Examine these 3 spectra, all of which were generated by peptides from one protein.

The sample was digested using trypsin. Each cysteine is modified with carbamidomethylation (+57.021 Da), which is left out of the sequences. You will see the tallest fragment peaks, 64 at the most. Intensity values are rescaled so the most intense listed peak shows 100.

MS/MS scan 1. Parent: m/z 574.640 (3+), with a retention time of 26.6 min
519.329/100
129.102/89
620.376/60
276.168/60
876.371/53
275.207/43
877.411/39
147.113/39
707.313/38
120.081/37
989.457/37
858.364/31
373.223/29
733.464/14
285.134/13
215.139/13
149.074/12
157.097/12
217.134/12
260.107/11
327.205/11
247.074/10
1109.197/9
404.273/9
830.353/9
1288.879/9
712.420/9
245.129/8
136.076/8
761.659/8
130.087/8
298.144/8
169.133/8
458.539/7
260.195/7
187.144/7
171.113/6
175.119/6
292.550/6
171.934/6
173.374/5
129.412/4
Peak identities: 147.113 y1+ +K | 275.207 y2+ +K | 519.329 y4+ +PF | 620.376 y5+ +T | 733.464 y6+ +I | 260.107 b2+ +MQ | 876.371 b8+ | 989.457 b9+ +L | 129.102 y1-H2O+ | 130.087 y1-NH3+ | 858.364 b8-H2O+ | 187.144 internal IT-CO | 215.139 internal IT | 217.134 internal PF-CO | 245.129 internal PF | 285.134 internal FH | 373.223 internal PFK | 120.081 imm(F)
Interpretation: MQFHSSSALITPFKK (firm, 99%)

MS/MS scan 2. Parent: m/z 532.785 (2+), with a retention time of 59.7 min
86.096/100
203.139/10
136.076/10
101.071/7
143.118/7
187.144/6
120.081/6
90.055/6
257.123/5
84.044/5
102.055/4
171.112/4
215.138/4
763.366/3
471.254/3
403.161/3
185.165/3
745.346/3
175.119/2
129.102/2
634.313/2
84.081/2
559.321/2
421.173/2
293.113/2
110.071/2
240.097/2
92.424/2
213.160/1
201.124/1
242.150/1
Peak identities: 90.055 y1+ +A | 203.139 y2+ +I | 215.138 b2+ +TL | 471.254 b4+ +QQ | 634.313 b5+ +Y | 763.366 b6+ +E | 745.346 b6-H2O+ | 187.144 a2+ | 185.165 internal VI-CO | 213.160 internal VI | 242.150 internal LQ | 257.123 internal QQ | 293.113 internal YE | 403.161 internal QYE-H2O | 421.173 internal QYE | 84.044 imm(E-H2O) | 86.096 imm(L/I) | 101.071 imm(Q) | 102.055 imm(E) | 136.076 imm(Y)
Interpretation: TLQQYEVIA (firm, 99%)

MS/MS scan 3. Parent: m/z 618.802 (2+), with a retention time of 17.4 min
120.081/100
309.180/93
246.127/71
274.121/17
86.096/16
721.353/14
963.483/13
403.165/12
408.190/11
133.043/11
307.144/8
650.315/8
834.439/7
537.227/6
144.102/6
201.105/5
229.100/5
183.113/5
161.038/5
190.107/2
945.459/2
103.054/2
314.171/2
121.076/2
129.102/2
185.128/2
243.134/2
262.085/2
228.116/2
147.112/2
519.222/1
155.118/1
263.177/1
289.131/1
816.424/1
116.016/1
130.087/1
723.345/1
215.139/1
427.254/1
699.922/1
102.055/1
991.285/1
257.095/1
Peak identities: 147.112 y1+ +K | 307.144 y2+ +C | 408.190 y3+ +T | 537.227 y4+ +E | 650.315 y5+ +I | 721.353 y6+ +A | 834.439 y7+ +I | 963.483 y8+ +E | 274.121 b2+ +CI | 403.165 b3+ +E | 129.102 y1-H2O+ | 130.087 y1-NH3+ | 289.131 y2-H2O+ | 519.222 y4-H2O+ | 816.424 y7-H2O+ | 945.459 y8-H2O+ | 133.043 a1+ | 246.127 a2+ | 185.128 internal IA | 215.139 internal IE-CO | 243.134 internal IE | 262.085 internal TC | 314.171 internal EIA | 427.254 internal IEIA | 86.096 imm(L/I) | 102.055 imm(E)
Interpretation: CIEIAIETCK (firm, 99%)

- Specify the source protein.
  4-hydroxy-tetrahydrodipicolinate synthase (dapA, O25657, Helicobacter pylori).

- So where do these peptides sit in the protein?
  MQFHSSSALITPFKK (1-15), CIEIAIETCK (59-68), TLQQYEVIA (292-300).

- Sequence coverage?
  11% of the protein: 34 of 300 residues.